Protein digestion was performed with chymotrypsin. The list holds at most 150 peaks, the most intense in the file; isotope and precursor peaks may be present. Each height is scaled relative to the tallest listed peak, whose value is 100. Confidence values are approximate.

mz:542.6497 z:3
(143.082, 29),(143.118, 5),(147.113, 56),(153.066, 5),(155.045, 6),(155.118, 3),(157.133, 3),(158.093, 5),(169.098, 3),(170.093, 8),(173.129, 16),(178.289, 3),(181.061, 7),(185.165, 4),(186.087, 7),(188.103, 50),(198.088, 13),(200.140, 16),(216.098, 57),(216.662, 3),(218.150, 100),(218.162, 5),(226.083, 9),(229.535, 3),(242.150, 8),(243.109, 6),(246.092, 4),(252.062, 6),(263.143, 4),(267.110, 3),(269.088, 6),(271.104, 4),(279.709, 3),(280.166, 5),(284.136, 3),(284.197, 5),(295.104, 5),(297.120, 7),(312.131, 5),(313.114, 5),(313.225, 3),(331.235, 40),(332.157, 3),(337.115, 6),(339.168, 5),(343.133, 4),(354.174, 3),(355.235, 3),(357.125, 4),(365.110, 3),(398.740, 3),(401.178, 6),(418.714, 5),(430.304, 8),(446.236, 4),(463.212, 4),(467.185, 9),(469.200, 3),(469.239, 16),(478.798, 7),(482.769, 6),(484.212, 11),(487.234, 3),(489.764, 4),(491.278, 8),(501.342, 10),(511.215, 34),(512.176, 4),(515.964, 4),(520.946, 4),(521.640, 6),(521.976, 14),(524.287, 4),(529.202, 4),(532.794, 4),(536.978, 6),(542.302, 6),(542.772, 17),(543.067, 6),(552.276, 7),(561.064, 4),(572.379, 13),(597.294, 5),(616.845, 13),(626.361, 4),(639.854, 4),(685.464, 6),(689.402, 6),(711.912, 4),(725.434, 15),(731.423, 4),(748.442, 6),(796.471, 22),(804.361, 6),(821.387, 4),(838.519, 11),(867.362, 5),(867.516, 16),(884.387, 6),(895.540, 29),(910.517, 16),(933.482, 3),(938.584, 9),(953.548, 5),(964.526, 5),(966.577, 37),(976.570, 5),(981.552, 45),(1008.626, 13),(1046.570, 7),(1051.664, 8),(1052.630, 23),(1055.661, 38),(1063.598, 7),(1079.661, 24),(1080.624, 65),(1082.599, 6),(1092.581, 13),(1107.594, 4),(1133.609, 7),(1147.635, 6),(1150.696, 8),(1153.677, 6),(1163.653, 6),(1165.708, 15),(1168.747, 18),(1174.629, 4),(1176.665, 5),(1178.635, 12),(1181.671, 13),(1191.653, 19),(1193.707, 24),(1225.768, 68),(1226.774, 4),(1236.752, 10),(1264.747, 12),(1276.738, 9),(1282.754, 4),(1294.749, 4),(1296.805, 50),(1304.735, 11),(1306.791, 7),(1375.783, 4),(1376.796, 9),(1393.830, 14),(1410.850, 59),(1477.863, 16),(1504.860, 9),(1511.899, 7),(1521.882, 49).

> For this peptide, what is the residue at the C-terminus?
Lysine, K.

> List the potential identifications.
1. NTNAGIVRDLAAVIAK | 0.99

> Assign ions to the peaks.
- internal-AA, 143.08
- y_1, 147.11
- internal-NA-CO, 158.09
- internal-NA, 186.09
- a_2, 188.10
- b_2-H2O, 198.09
- y_2-H2O, 200.14
- b_2, 216.10
- y_2, 218.15
- internal-AGI, 242.15
- internal-NAG, 243.11
- internal-AVI, 284.20
- b_3-H2O, 312.13
- b_3-NH3, 313.11
- y_3-H2O, 313.23
- y_3, 331.24
- internal-LAAV, 355.24
- b_4, 401.18
- y_4, 430.30
- y_9 2+, 478.80
- y_5, 501.34
- precursor-NH3 3+, 536.98
- y_6, 572.38
- y_7, 685.46
- y_9-H2O, 938.58
- y_10, 1055.66
- b_11-H2O, 1107.59
- y_11, 1168.75
- b_12-H2O, 1178.64
- y_12, 1225.77
- y_12 isotope, 1226.77
- y_13, 1296.81
- y_14-NH3, 1393.83
- y_14, 1410.85
- y_15, 1511.90

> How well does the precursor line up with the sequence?
Expected m/z 542.6493; deviation +0.7 ppm.